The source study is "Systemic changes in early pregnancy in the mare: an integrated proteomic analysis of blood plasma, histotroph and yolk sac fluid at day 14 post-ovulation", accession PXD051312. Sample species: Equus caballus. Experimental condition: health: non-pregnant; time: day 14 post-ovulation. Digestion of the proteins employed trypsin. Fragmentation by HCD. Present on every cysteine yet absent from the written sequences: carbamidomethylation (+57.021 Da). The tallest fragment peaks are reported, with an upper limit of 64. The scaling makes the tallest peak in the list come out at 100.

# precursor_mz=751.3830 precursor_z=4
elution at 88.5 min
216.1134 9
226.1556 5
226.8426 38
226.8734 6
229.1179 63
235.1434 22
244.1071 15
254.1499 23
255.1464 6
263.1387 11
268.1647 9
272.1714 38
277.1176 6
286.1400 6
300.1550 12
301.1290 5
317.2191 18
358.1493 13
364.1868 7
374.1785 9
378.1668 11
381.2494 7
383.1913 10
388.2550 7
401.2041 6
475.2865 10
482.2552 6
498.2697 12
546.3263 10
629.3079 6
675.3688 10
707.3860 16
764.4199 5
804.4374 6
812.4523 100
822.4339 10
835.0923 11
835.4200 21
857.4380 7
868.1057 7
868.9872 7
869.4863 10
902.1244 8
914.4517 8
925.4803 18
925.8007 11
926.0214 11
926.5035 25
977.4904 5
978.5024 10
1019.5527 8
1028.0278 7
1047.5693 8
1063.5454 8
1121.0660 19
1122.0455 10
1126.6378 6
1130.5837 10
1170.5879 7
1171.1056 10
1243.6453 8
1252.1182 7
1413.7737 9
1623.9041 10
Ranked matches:
1) DLATVYVDAVKDSGREYVAQFEASALGK: 99%
Modifications: none; Molecular formula: C133H208N34O45; Precursor mass error: -0.1 ppm; Intensity explained: 37%; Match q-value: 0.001; Species: Equus caballus; Precursor neutral mass: 3001.503 Da
Explained peaks: 229.1179 = b(2) | 835.4200 = y(23)³⁺ 13C | 1121.0660 = y(21)²⁺ | 317.2191 = y(3) | 925.4803 = y(26)³⁺ | 300.1550 = b(3) | 835.0923 = y(23)³⁺ | 378.1668 = int. YVD | 383.1913 = b(4)-H2O | 822.4339 = y(8) | 546.3263 = y(6) | 475.2865 = y(5) | 978.5024 = y(18)²⁺ | 675.3688 = y(7) | 1063.5454 = y(20)²⁺ | 914.4517 = y(17)²⁺ | 364.1868 = int. TVY | 1252.1182 = y(23)²⁺ | 1028.0278 = y(19)²⁺ | 388.2550 = y(4) | 868.1057 = y(24)³⁺ | 1170.5879 = y(22)²⁺ | 804.4374 = y(8)-H2O | 401.2041 = b(4) | 286.1400 = int. VDA | 482.2552 = b(5)-H2O